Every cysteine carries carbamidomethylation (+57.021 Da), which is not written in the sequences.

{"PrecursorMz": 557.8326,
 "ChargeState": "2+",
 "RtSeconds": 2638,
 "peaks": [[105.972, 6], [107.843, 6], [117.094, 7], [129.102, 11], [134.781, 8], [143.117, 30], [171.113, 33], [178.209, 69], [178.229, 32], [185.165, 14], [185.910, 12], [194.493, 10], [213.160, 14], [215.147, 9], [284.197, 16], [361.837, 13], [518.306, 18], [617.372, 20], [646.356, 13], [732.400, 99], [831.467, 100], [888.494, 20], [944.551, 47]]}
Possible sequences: {"AVIVDVK[GG]TR": "99%"}
Formula: C48H87N15O15; Monoisotopic mass: 1113.6506 Da; Precursor mass error: +0.0 ppm; Intensity explained: 65%; Bond coverage: 5 of 8; Observed mass: 1113.651 Da; Residues the ladder does not order: A1-V2, K7-R9
Identified fragments:
831.467	y6
732.400	y5
944.551	y7
171.113	b2
143.117	a2
617.372	y4
518.306	y3
284.197	b3
185.165	VI-CO internal
213.160	VI internal

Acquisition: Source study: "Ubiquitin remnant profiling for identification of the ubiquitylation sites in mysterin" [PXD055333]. The specimen is from Homo sapiens. Experimental condition: strain: HEK293T; material: cells; genotype: mysterin RING finger and RZ finger mutant (H4014N/H4509A) overexpression; extract: K-ε-GG ubiquitin remnant peptide enrichment. Protease used: trypsin. Tandem mass spectra were obtained on Orbitrap Fusion Lumos by means of HCD fragmentation.